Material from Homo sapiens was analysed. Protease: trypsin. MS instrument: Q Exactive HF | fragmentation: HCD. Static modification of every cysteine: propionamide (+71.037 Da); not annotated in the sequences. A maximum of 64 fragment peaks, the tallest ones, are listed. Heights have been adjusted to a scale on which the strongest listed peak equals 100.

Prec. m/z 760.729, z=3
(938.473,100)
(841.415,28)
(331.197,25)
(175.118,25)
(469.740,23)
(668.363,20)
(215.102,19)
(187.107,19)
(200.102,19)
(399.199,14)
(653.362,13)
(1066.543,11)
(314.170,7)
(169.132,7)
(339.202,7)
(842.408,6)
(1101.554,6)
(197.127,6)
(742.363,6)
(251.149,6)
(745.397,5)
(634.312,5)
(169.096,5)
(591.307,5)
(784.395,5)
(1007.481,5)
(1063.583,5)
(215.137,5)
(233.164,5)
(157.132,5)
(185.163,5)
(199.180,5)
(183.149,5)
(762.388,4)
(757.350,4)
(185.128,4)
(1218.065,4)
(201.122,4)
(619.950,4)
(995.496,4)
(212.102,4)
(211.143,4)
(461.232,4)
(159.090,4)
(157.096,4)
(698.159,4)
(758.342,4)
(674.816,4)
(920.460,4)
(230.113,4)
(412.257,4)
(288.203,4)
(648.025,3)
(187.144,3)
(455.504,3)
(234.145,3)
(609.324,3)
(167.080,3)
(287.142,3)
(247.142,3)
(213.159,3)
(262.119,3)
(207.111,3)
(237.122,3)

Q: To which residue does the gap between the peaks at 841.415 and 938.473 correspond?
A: The residue matching the gap of 97.058 is proline (P), residue mass 97.053.

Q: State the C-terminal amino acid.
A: Residue: arginine (R).

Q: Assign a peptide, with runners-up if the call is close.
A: AQAQPIQLTDLYPGMTYTLR
Confidence: 0.99

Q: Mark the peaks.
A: 175.118: y1; 183.149: int. PI-CO; 187.144: int. LT-CO; 197.127: int. LT-H2O; 200.102: b2; 211.143: int. PI; 215.137: int. LT; 288.203: y2; 339.202: int. QPI; 399.199: b4; 461.232: y8-NH3++; 469.740: y8++; 609.324: b6; 653.362: y5; 668.363: int. PIQLTD; 784.395: y6; 841.415: y7; 920.460: y8-H2O; 938.473: y8; 1066.543: b10; 1101.554: y9

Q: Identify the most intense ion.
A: m/z 938.473 is labelled y8, which refers to the last 8 residues (PGMTYTLR), charge 1+.

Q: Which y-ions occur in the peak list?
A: y1, y2, y5, y6, y7, y8 and y9.

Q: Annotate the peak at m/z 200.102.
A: The ion b2 accounts for m/z 200.102: the first 2 residues (AQ), charge 1+.

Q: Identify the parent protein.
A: Neurofascin (NFASC, O94856), residues 1164 to 1183.